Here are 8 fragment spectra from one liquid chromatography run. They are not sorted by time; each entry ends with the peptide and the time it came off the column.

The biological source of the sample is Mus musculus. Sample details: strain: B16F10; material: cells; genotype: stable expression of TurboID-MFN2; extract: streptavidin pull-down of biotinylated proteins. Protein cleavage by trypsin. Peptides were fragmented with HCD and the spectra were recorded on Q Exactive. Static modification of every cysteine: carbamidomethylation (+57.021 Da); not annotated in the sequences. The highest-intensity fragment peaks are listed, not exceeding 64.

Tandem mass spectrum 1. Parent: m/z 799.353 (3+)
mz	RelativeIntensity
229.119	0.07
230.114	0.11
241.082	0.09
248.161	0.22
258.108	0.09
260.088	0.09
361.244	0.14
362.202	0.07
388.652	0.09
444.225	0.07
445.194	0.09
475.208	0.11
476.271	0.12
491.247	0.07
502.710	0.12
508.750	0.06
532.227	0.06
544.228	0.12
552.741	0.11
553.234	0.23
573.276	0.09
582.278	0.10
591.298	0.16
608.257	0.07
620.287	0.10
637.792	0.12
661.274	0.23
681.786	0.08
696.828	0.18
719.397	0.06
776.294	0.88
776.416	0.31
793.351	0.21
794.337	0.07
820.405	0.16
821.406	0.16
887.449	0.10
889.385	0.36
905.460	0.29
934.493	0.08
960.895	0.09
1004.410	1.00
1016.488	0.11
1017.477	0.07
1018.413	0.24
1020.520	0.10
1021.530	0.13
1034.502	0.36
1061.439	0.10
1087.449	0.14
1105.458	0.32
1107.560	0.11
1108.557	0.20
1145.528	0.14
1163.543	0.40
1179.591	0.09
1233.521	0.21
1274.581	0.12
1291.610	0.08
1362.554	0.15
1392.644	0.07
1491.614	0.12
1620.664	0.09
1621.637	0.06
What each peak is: y2 248.161, y3 361.244, y4 476.271, y5 591.298, y6 719.397, y7 776.416, y8 905.460, y9 1034.502, y10 1163.543, y10 2+ 582.278, y11 1291.610, y12 1392.644, y12 2+ 696.828, b4 475.208, b5 532.227, b6 661.274, b7 776.294, b7 2+ 388.652, b8 889.385, b8 2+ 445.194, b9 1004.410, b9 2+ 502.710, b10 1105.458, b10 2+ 553.234, b11 1233.521, b12 1362.554, b12 2+ 681.786, b13 1491.614, b14 1620.664, b17 2+ 960.895, b18 2+ 1018.413, y8-H2O 887.449, y8-H2O 2+ 444.225, y9-H2O 1016.488, y9-NH3 1017.477, y9-H2O 2+ 508.750, y10-H2O 1145.528, y11-NH3 1274.581, y11-NH3 2+ 637.792, b5-NH3 2+ 258.108, b10-H2O 1087.449, b10-H2O 2+ 544.228, b11-H2O 2+ 608.257, precursor-H2O 3+ 793.351, int. DL 229.119, int. TQ 230.114
Proposed peptides:
  RGTCGEDLDTQEEEGKDDLTK | 0.99
RT (min): 24.0

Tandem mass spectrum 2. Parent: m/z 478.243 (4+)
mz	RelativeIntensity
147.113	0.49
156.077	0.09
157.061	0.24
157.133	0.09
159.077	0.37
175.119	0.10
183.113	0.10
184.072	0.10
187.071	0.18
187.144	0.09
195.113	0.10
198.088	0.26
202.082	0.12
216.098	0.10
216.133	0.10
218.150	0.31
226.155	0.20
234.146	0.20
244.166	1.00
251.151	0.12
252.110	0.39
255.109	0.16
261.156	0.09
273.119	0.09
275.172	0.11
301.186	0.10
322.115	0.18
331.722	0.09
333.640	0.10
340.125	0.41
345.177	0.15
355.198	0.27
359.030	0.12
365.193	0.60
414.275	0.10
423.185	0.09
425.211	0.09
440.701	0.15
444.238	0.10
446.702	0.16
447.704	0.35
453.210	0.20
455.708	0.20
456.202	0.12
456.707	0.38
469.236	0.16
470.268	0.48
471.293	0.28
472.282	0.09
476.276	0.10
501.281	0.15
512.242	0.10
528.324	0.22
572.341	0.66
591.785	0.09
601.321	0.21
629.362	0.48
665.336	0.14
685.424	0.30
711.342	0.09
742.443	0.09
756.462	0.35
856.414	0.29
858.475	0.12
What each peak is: y1 147.113, y2 244.166, y4 472.282, y5 601.321, y12 2+ 665.336, b3 340.125, b4 453.210, b9 2+ 512.242, y2-H2O 226.155, y3-H2O 355.198, b3-H2O 322.115, a4 425.211, int. SKE 345.177
Proposed peptides:
  SDHLKPTEDASKEVEPK | 0.99
RT (min): 19.2

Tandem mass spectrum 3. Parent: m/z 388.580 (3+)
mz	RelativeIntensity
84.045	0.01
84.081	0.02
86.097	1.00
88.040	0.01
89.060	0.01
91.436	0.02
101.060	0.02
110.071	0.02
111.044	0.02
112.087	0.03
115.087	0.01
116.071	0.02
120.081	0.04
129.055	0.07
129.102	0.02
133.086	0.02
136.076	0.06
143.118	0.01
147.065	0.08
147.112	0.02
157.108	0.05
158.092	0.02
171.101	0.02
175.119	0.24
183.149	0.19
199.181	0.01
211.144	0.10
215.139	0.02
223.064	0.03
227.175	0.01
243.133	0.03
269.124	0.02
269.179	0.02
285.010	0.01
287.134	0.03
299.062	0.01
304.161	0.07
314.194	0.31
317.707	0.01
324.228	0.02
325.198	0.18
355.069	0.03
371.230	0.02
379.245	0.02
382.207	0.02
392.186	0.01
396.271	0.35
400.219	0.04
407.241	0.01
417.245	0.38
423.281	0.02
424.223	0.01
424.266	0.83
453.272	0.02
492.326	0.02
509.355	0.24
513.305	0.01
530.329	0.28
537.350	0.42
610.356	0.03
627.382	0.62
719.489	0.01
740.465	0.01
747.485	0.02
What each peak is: y1 175.119, y2 304.161, y3 417.245, y4 530.329, y5 627.382, y5 2+ 314.194, y6 740.465, b3 325.198, b4 424.266, b5 537.350, b5 2+ 269.179, b6 2+ 317.707, b7 747.485, y1-H2O 157.108, y1-NH3 158.092, y2-NH3 287.134, y3-NH3 400.219, y4-NH3 513.305, y5-NH3 610.356, b4-NH3 407.241, a4 396.271, a5 509.355, a7 719.489, int. LP-CO 183.149, int. LL-CO 199.181, int. LP 211.144, int. LE-CO 215.139, int. LL 227.175, int. LE 243.133, int. LPL 324.228, int. PLLE 453.272, immonium E-H2O 84.045, immonium L/I 86.097, immonium R-NH3 112.087
Proposed peptides:
  RPAVLPLLER | 0.99
RT (min): 33.8

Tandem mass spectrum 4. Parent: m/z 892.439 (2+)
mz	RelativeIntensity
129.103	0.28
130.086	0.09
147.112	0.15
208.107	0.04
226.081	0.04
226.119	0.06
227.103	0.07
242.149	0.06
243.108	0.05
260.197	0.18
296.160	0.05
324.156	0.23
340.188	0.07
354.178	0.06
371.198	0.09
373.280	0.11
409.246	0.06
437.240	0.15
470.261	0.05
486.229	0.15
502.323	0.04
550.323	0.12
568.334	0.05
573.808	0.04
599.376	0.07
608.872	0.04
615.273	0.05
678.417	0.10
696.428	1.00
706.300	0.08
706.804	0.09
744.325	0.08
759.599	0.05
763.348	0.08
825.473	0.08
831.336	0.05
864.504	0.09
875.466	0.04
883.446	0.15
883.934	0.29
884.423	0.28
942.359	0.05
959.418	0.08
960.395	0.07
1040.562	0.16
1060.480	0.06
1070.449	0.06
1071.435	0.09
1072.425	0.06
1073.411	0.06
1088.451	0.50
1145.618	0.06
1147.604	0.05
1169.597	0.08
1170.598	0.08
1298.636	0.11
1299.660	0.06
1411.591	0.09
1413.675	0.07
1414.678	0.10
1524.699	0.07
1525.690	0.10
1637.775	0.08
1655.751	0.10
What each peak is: y1 147.112, y2 260.197, y3 373.280, y4 502.323, y5 599.376, y6 696.428, y7 825.473, y9 1040.562, y10 1169.597, y11 1298.636, y12 1413.675, y14 1655.751, b3 371.198, b4 486.229, b5 615.273, b6 744.325, b7 831.336, b8 959.418, b9 1088.451, b12 1411.591, b12 2+ 706.300, b13 1524.699, b14 1637.775, y1-H2O 129.103, y1-NH3 130.086, y6-H2O 678.417, b2-NH3 226.119, b3-NH3 354.178, b9-H2O 1070.449, b9-NH3 1071.435, precursor-H2O 2+ 883.446, precursor-NH3 2+ 883.934, int. EP 227.103, int. NQ 243.108, int. EPP 324.156, int. PEL 340.188, int. PPEL 437.240, int. PPELL 550.323, b12 2+ isotope 706.804, y10 isotope 1170.598, y12 isotope 1414.678, b13 isotope 1525.690
Proposed peptides:
  KNQDEESQEPPELLK | 0.99
RT (min): 25.5

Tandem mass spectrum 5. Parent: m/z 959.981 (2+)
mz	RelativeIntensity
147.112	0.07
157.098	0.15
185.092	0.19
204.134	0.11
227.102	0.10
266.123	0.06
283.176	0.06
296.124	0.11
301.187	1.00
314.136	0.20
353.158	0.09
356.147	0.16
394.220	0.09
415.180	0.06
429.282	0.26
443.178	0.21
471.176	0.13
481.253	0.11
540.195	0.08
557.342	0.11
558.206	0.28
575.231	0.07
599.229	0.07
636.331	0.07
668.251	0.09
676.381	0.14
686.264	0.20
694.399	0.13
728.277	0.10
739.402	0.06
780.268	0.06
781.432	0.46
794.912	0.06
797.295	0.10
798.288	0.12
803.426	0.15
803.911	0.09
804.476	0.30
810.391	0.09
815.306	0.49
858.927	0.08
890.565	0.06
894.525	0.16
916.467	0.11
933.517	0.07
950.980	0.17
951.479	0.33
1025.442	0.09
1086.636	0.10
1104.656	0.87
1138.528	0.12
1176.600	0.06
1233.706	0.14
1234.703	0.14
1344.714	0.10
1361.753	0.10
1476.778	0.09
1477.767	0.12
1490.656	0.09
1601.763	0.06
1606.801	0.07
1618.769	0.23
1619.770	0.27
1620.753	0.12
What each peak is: y1 147.112, y2 204.134, y3 301.187, y4 429.282, y5 557.342, y6 694.399, y7 781.432, y8 894.525, y10 1104.656, y11 1233.706, y12 1361.753, y13 1476.778, y14 2+ 803.426, y16 2+ 916.467, b2 185.092, b3 314.136, b4 443.178, b5 558.206, b6 686.264, b7 815.306, b9 1025.442, b10 1138.528, b14 1618.769, y3-H2O 283.176, y10-H2O 1086.636, y12-NH3 1344.714, y14-NH3 2+ 794.912, y15-H2O 2+ 858.927, b3-H2O 296.124, b5-H2O 540.195, b6-H2O 668.251, b7-H2O 797.295, b7-NH3 798.288, b14-NH3 1601.763, a2 157.098, a4 415.180, precursor-H2O 2+ 950.980, int. PE 227.102, int. HQ 266.123, int. SHQ 353.158, int. PEE 356.147, int. HQK 394.220, int. PEED 471.176, int. SHQK 481.253, int. PEEDQ 599.229, int. PIISHQ 676.381, int. PEEDQE 728.277, precursor-H2O 2+ isotope 951.479, y11 isotope 1234.703, b14 isotope 1619.770
Proposed peptides:
  SPEEDQEPIISHQKPGK | 0.99
RT (min): 20.1

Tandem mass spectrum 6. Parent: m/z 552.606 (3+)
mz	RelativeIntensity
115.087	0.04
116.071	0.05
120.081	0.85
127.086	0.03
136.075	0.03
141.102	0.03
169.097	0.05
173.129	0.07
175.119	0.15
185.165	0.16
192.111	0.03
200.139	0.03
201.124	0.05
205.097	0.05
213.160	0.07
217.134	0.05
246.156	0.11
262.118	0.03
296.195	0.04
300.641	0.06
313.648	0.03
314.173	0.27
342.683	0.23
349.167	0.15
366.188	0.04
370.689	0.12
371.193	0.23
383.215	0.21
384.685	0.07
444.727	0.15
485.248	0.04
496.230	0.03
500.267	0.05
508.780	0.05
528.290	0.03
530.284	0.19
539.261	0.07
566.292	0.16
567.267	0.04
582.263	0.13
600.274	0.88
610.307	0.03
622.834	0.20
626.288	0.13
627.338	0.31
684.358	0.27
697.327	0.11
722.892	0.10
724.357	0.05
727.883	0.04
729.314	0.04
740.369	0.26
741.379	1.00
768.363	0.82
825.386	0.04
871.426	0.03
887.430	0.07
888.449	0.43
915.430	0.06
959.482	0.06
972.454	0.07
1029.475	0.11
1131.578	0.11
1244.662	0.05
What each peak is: y1 175.119, y2 246.156, y3 383.215, y3 2+ 192.111, y4 530.284, y5 627.338, y5 2+ 314.173, y6 684.358, y6 2+ 342.683, y7 741.379, y7 2+ 371.193, y8 888.449, y8 2+ 444.727, y9 959.482, b5 485.248, b6 600.274, b6 2+ 300.641, b7 697.327, b7 2+ 349.167, b8 768.363, b8 2+ 384.685, b9 915.430, b10 972.454, b11 1029.475, y3-NH3 366.188, y5-NH3 610.307, y7-NH3 724.357, y8-NH3 871.426, b6-H2O 582.263, a8 740.369, int. PA-CO 141.102, int. PA 169.097, int. FG 205.097, int. FGG 262.118, immonium F 120.081
Proposed peptides:
  GGVRDDPAFGGPFHAR | 0.99
RT (min): 27.6

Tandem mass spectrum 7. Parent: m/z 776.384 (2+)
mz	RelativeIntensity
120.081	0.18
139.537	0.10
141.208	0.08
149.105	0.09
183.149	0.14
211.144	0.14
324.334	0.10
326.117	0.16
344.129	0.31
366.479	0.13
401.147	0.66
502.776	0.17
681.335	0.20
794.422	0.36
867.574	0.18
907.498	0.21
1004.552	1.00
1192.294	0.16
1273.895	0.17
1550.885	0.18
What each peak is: y5 681.335, y6 794.422, y7 907.498, y8 1004.552, y8 2+ 502.776, b3 344.129, b4 401.147, b3-H2O 326.117, int. PL-CO 183.149, int. PL 211.144, immonium F 120.081
Proposed peptides:
  [Gln->pyro-Glu]-QTMGFPLLTYQNR | 0.99
RT (min): 47.7

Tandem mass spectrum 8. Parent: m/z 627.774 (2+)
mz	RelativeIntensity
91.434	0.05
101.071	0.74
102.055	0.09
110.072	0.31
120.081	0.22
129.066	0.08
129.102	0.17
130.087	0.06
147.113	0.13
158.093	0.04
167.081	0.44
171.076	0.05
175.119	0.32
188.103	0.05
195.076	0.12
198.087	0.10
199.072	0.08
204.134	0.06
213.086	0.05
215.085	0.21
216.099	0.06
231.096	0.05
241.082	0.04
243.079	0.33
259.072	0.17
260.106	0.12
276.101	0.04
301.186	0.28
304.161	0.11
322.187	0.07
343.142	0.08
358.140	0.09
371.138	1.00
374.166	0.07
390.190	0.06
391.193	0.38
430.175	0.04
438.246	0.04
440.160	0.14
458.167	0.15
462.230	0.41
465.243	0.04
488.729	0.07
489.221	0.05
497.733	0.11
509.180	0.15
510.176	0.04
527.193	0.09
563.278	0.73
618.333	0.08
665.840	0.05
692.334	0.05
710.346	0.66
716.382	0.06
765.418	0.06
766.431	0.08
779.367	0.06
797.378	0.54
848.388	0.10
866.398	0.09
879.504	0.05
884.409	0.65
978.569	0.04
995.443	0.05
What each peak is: y1 175.119, y2 304.161, y3 391.193, y4 462.230, y5 563.278, y6 710.346, y7 797.378, y8 884.409, b2 243.079, b3 371.138, b4 458.167, y1-NH3 158.093, y3-NH3 374.166, y6-H2O 692.334, y7-H2O 779.367, y7-H2O 2+ 390.190, y8-H2O 866.398, y9-NH3 995.443, y9-H2O 2+ 497.733, b4-H2O 440.160, b5-H2O 527.193, a2 215.085, a3 343.142, a4 430.175, int. QS-CO 188.103, int. QS-H2O 198.087, int. QS 216.099, int. MQ 260.106, immonium Q 101.071, immonium E 102.055, immonium F 120.081
Proposed peptides:
  [Gln->pyro-Glu]-QMQSSFTASER | 0.99
RT (min): 28.6